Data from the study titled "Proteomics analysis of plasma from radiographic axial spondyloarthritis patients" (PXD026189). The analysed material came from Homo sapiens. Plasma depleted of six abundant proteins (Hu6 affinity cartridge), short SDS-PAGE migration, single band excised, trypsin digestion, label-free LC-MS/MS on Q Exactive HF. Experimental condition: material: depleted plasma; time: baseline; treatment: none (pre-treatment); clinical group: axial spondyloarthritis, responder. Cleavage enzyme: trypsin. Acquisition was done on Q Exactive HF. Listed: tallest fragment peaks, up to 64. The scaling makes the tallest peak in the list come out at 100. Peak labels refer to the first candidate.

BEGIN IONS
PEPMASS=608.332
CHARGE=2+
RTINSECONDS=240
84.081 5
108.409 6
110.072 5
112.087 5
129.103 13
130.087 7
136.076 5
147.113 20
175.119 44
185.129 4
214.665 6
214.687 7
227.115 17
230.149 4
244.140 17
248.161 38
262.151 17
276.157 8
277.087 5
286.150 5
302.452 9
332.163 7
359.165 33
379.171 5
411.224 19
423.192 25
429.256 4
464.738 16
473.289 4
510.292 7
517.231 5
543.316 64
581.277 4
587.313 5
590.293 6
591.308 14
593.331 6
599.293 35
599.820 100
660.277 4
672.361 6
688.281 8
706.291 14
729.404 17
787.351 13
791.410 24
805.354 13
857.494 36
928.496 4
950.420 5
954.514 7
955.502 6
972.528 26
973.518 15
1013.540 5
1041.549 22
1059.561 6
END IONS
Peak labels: 84.081 = immonium K-NH3, 112.087 = immonium R-NH3, 175.119 = y1, 227.115 = b2-NH3, 244.140 = b2, 286.150 = y2-NH3, 359.165 = b3, 429.256 = y8++, 473.289 = y4, 599.820 = parent-NH3++, 729.404 = y7, 857.494 = y8, 954.514 = y9-H2O, 955.502 = y9-NH3, 972.528 = y9, 1041.549 = b10
Candidate: SRDKGQAGLQR (99%)
Modifications: none | Explained intensity: 42% | Bonds covered: 5 of 10 | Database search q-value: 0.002 | Residues the ladder does not order: S1-R2, G5-A7, G8-Q10